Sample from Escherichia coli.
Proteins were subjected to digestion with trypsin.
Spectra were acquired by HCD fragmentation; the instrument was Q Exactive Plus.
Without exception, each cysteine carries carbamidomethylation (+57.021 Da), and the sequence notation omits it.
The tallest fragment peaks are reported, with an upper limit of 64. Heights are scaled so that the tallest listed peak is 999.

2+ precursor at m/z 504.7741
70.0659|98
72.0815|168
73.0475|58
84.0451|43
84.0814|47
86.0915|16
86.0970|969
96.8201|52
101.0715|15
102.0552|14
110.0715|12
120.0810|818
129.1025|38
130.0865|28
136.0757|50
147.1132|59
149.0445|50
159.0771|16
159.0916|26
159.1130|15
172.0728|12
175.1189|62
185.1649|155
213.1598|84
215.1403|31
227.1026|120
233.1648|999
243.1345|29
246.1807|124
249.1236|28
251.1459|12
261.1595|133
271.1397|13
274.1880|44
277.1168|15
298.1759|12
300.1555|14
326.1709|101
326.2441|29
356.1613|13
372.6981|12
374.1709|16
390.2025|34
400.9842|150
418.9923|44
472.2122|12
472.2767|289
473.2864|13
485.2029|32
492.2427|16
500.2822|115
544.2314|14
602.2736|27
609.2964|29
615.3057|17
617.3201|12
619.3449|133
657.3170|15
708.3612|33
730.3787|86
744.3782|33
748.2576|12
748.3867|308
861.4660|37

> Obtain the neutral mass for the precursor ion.
The neutral mass is 1007.534 Da, from (m/z − 1.00728) × 2.

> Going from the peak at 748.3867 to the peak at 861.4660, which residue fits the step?
A residue mass of 113.0841, that of leucine or isoleucine (L/I), matches the observed gap of 113.0793.

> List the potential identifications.
FIEFPEVK
Confidence: 99%

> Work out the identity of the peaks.
147.1132	y1+
246.1807	y2+
472.2767	y4+
619.3449	y5+
748.3867	y6+
861.4660	y7+
261.1595	b2+
390.2025	b3+
129.1025	y1-H2O+
130.0865	y1-NH3+
730.3787	y6-H2O+
233.1648	a2+
215.1403	IE-CO internal
227.1026	PE internal
243.1345	IE internal
249.1236	EF-CO internal
277.1168	EF internal
326.1709	PEV internal
356.1613	EFP-H2O internal
374.1709	EFP internal
70.0659	imm(P)
72.0815	imm(V)
84.0451	imm(E-H2O)
84.0814	imm(K-NH3)
86.0970	imm(L/I)
102.0552	imm(E)
120.0810	imm(F)

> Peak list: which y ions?
y1, y2, y4, y5, y6 and y7.

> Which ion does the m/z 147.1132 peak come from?
m/z 147.1132, ion y1+, the last residue (K), charge 1+.